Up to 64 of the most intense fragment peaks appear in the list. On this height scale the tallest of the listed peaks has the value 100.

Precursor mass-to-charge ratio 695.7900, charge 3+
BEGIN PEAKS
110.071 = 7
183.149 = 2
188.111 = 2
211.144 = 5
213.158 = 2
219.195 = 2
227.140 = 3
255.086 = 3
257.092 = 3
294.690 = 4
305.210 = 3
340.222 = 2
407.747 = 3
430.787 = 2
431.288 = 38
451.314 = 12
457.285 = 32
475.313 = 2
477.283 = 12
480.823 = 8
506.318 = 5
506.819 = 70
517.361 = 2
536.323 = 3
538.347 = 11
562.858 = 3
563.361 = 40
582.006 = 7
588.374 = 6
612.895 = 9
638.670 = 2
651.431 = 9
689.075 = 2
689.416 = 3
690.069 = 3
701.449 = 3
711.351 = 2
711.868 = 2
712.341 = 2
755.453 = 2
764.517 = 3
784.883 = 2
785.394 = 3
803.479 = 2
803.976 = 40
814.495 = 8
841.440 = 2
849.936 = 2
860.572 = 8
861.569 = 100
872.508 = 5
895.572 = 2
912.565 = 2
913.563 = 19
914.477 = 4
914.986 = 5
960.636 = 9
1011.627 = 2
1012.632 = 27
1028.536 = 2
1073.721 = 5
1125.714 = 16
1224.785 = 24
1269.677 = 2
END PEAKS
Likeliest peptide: [iTRAQ8plex]-VAPLQ[Deamidated]VVIVPIISK[iTRAQ8plex]
Assignment confidence: 0.95
Runners-up: nothing close
Modifications: an iTRAQ 8-plex tag on the N-terminus, deamidation on Q5 and an iTRAQ 8-plex tag on K14; Calculated monoisotopic mass: 2084.3434 Da; Mass error: +2.3 ppm; Share of listed intensity explained: 49%; Bonds covered: 10 of 13; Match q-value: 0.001; Protein match: proline--tRNA ligase (PTTT1_LOCUS33658, A0A8J9SD22); Protein positions: 261-274; Observed mass: 2084.348 Da; Residues whose order the peaks leave open: V1-A2, P3-Q5
Marked peaks:
mz,ion
861.569,y5
431.288,y5^2+
1012.632,b7
1224.785,b9
913.563,b6
1125.714,b8
451.314,y1
538.347,y2
651.431,y3
960.636,y6
480.823,y6^2+
814.495,b5
1073.721,y7
211.144,int PL
764.517,y4
305.210,intact tag
183.149,int PL-28
213.158,int VI
475.313,b2

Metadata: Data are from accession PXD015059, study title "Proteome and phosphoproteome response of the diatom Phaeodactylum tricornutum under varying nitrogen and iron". Sample origin: Phaeodactylum tricornutum. Experimental condition: material: cells. The digestion used trypsin. Recorded on LTQ Orbitrap Velos.